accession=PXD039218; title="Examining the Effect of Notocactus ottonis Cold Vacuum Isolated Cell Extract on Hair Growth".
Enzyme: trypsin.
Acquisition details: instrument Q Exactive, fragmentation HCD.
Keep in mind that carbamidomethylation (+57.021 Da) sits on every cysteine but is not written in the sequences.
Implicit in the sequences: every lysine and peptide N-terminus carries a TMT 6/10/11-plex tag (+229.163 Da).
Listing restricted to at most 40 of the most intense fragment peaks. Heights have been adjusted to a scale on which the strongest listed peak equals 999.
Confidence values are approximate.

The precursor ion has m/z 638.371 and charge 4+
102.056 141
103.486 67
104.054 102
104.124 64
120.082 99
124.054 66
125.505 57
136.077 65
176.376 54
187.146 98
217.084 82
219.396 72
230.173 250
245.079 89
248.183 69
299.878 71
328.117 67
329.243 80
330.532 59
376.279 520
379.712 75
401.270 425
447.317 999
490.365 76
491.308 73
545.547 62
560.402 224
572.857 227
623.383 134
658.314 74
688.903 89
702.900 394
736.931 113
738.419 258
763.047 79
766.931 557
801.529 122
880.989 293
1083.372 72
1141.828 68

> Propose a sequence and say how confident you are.
VKN[Deamidated]LTEEMAGLDETIAK, 99%

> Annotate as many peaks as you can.
376.28 [y1] | 447.32 [y2] | 560.40 [y3] | 329.24 [b1] | 801.53 [b3] | 401.27 [b3 2+] | 572.86 [b6 2+] | 702.90 [b8 2+] | 738.42 [b9 2+] | 766.93 [b10 2+] | 880.99 [b12 2+] | 217.08 [internal DE-CO] | 245.08 [internal DE] | 102.06 [Imm-E] | 104.05 [Imm-M] | 230.17 [whole tag]

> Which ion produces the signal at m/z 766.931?
m/z 766.931, ion b10 2+, the first 10 residues (VKNLTEEMAG), charge 2+.

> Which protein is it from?
Myosin-2 (Myh2, G3UW82, Mus musculus), residues 982 to 998 (shared; other genes: 2).

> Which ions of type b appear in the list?
b1, b3, b6, b8, b9, b10 and b12.

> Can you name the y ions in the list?
y1, y2 and y3.